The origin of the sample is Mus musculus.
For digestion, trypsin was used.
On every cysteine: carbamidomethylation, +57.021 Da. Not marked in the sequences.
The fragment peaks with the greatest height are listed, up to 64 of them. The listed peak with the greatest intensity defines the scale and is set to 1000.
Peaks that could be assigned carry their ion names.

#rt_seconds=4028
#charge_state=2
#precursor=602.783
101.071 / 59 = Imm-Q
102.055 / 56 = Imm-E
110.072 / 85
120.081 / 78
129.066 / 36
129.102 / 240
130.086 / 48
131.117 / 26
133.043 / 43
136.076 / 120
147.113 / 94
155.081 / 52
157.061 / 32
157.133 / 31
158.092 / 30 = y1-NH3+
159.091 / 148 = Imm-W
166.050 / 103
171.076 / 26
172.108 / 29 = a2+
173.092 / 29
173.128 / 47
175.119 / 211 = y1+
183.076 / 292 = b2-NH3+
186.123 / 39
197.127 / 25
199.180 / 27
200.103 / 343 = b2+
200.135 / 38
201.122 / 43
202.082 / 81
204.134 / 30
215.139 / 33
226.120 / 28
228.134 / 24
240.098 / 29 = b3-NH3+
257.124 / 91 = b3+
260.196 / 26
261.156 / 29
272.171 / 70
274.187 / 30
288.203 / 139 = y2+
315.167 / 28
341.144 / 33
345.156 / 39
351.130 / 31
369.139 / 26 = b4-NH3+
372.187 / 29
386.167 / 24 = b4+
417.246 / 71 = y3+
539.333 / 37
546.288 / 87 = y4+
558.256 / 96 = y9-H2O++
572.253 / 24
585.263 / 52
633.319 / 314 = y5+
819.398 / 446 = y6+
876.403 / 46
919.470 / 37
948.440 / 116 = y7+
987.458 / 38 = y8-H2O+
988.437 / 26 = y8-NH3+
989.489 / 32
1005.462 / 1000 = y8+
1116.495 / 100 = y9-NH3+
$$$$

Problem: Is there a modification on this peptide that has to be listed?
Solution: No modification to report.

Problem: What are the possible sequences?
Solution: AQGEWSEELR
Confidence: high, 99%
Alternative assignments: none found

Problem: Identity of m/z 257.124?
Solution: m/z 257.124 = b3+; the first 3 residues (AQG), charge 1+.

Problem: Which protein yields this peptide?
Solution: Angiopoietin-1 receptor (Tek, Q02858), residues 620 to 629.